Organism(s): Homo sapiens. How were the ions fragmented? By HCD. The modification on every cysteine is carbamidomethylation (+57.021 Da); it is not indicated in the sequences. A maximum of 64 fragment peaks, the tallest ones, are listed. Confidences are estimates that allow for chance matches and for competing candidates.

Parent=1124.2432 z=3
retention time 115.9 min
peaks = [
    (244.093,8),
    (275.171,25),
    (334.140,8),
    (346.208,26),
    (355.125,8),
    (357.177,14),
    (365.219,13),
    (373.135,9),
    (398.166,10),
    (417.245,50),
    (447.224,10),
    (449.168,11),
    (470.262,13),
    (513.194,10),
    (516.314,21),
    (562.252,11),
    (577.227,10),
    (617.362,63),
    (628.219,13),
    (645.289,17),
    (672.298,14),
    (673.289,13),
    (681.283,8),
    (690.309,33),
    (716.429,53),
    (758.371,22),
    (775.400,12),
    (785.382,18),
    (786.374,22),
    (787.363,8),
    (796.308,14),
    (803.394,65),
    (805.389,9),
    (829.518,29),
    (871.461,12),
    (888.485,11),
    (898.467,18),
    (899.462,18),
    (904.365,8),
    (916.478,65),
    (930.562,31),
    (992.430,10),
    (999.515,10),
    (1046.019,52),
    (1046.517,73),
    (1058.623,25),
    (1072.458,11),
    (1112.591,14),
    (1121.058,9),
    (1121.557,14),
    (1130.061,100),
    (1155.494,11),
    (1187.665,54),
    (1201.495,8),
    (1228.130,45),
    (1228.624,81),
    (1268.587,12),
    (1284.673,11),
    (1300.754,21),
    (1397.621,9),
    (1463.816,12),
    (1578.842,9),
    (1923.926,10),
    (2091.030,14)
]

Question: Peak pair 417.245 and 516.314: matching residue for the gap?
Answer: Spacing 99.069 -> valine (V), residue mass 99.068.

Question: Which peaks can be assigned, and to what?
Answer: 275.17: y3, 346.21: y4, 417.25: y5, 516.31: y6, 617.36: y7, 716.43: y8, 829.52: y9, 930.56: y10, 1058.62: y11, 1187.67: y12, 1300.75: y13, 1463.82: y14, 1578.84: y15, 2091.03: y21, 1046.02: y21^2+, 1130.06: y23^2+, 1228.13: y25^2+, 1284.67: y26^2+, 334.14: b3, 449.17: b4, 577.23: b5, 690.31: b6, 803.39: b7, 916.48: b8, 1112.59: b10, 1121.06: y23-H2O^2+, 1121.56: y23-NH3^2+, 672.30: b6-H2O, 673.29: b6-NH3, 785.38: b7-H2O, 786.37: b7-NH3, 898.47: b8-H2O, 899.46: b8-NH3, 775.40: a7, 888.49: a8, 244.09: DQ internal, 355.13: EDQ-H2O internal, 357.18: DQI internal, 365.22: PVPA internal, 373.14: EDQ internal, 398.17: PAGGD internal, 470.26: DQIL internal, 513.19: PAGGDD internal, 1046.52: y21^2+ isotope, 1228.62: y25^2+ isotope

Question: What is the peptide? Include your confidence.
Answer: GFEDQILIPVPAPAGGDDDYIEQTLVTVAAAGK (99%)

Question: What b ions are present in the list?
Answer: b3, b4, b5, b6, b7, b8 and b10.

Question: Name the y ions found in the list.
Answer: y3, y4, y5, y6, y7, y8, y9, y10, y11, y12, y13, y14, y15, y21, y23, y25 and y26.

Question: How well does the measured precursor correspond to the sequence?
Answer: That is an error of +2.9 ppm, since the calculated m/z is 1124.2399.